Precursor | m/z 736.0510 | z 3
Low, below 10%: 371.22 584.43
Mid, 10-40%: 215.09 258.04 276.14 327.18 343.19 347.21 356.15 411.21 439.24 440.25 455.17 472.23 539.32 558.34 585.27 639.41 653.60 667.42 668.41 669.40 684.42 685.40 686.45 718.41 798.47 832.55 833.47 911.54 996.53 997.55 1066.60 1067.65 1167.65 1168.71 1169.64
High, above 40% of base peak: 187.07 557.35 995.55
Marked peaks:
  276.14 y2
  347.21 y3
  557.35 y5
  685.40 y6
  832.55 y7
  995.55 y8
  1066.60 y9
  1167.65 y10
  584.43 y10^2
  215.09 b2
  343.19 b3
  472.23 b4
  585.27 b5
  684.42 b6
  798.47 b7
  911.54 b8
  539.32 y5-H2O
  668.41 y6-NH3
  639.41 y11-H2O^2
  455.17 b4-NH3
  187.07 a2
  667.42 y6-H2O or b6-NH3
  558.34 y5 isotope
  669.40 y6-NH3 isotope
  686.45 y6 isotope
  833.47 y7 isotope
  1067.65 y9 isotope
  1168.71 y10 isotope
Possible sequences:
- DVQELVNLQTAYFQPLAEK (confidence 0.99)
Precursor neutral mass: 2205.131 Da
Residues whose order the peaks leave open: D1-V2, P15-L16, E18-K19

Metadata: Sample details: organism: enrichment culture (Acetobacterium wieringae and Comamonas sp.); material: cells; medium: H2/bicarbonate minimal medium; treatment: no isoprene; time: 10 days. Digest: trypsin. MS/MS on Orbitrap Fusion Lumos, fragmentation by HCD. Fragment m/z values are accurate only to about 0.5.